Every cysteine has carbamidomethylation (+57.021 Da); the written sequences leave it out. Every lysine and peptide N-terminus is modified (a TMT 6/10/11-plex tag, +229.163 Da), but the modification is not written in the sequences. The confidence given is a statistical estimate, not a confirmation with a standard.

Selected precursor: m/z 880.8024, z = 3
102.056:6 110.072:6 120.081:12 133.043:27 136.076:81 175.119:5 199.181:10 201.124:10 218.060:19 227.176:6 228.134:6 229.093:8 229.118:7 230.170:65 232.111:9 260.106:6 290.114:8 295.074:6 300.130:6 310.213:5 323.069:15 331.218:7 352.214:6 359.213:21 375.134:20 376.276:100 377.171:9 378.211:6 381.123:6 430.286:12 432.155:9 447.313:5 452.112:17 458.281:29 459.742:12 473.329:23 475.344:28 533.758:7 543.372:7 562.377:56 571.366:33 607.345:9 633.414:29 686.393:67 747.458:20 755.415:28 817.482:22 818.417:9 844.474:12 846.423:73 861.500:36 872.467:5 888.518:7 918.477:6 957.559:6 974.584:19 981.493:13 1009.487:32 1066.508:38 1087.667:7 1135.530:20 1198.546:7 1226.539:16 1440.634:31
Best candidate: EVLDCYGCVDILINNASVK
Reliability: almost certain
Formula: C109[13C]8H192N26[15N]2O36S2; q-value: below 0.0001; Protein match: Dehydrogenase/reductase SDR family member 7C (Dhrs7c, Q8CHS7); Position in protein: 112-130; Neutral mass: 2639.385 Da; Order taken from the database: V9-D10
What each peak is: 102.056 (imm. E); 133.043 (imm. C(cam)); 136.076 (imm. Y); 199.181 (internal IL-CO); 201.124 (internal LD-CO); 218.060 (internal GC); 227.176 (internal IL); 228.134 (internal IN); 229.093 (internal NN); 229.118 (internal LD); 230.170 (intact tag); 232.111 (internal CV-CO); 260.106 (internal CV); 300.130 (internal NNA); 331.218 (a1); 359.213 (b1); 375.134 (internal CVD); 376.276 (y1); 381.123 (internal CYG); 430.286 (a2); 432.155 (internal GCVD); 458.281 (b2); 475.344 (y2); 543.372 (a3); 562.377 (y3); 571.366 (b3); 633.414 (y4); 686.393 (b4); 747.458 (y5); 844.474 (y6-NH3); 846.423 (b5); 861.500 (y6); 957.559 (y7-NH3); 974.584 (y7); 981.493 (a6); 1009.487 (b6); 1066.508 (b7); 1087.667 (y8); 1198.546 (a8); 1226.539 (b8); 1440.634 (b10)

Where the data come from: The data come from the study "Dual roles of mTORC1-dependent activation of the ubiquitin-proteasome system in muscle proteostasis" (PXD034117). The sample derives from Mus musculus. Proteomics of mouse muscle with chronic mTORC1 stimulation through muscle-specific Tsc1 deletion, with or without PKB/Akt stimulation, compared with controls. The study tests how mTORC1 drives ubiquitin-proteasome system stimulation and muscle atrophy. The sample: material: skeletal muscle. Enzyme used for proteolysis: trypsin. The mass spectrometer used for acquisition was Q Exactive HF.